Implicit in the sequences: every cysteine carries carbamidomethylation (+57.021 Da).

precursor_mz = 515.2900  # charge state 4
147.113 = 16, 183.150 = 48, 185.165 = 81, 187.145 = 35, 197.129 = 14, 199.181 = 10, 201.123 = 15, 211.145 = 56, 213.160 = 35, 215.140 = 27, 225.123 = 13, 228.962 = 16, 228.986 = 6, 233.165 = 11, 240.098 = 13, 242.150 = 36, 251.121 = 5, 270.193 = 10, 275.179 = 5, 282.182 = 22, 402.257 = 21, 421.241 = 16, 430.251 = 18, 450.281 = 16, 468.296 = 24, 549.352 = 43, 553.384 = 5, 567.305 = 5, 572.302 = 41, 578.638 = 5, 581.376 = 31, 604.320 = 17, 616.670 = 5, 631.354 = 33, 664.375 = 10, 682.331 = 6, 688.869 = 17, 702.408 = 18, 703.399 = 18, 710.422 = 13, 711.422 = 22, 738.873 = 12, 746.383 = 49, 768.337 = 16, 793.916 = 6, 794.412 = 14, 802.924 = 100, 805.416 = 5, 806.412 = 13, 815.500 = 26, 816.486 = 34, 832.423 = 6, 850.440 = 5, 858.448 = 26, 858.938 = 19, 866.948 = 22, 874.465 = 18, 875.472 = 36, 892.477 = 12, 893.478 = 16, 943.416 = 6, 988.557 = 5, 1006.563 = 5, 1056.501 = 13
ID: IVLQIDN(+0.98)ARLAADDFRVK
Assignment confidence: 0.98
Modified residues: deamidation on N7
Formula: C91H152N26O28
Monoisotopic mass: 2057.1269 Da
Precursor mass error: +1.9 ppm
Matched intensity: 36%
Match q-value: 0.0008
Measured neutral mass: 2057.131 Da
Residues whose order the peaks leave open: I1-V2, A8-A11, A12-D13, F15-V17
Marked peaks:
| m/z | ion |
|---|---|
| 147.113 | y1 |
| 185.165 | a2 |
| 213.160 | b2 |
| 275.179 | y4++ |
| 421.241 | y11+++ |
| 549.352 | y4 |
| 631.354 | y11++ |
| 664.375 | y5 |
| 688.869 | y12++ |
| 746.383 | y13++ |
| 793.916 | y14-H2O++ |
| 794.412 | y14-NH3++ |
| 802.924 | y14++ |
| 850.440 | y7 |
| 858.448 | y15-NH3++ |
| 866.948 | y15++ |
| 1006.563 | b9-H2O |

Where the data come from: The sample originates from Mus musculus. Conditions of this sample: material: primary hepatocytes; genotype: liver-specific Cluh knockout. Digestion protease: trypsin. The mass spectrometer used was Q Exactive, with HCD as the fragmentation method.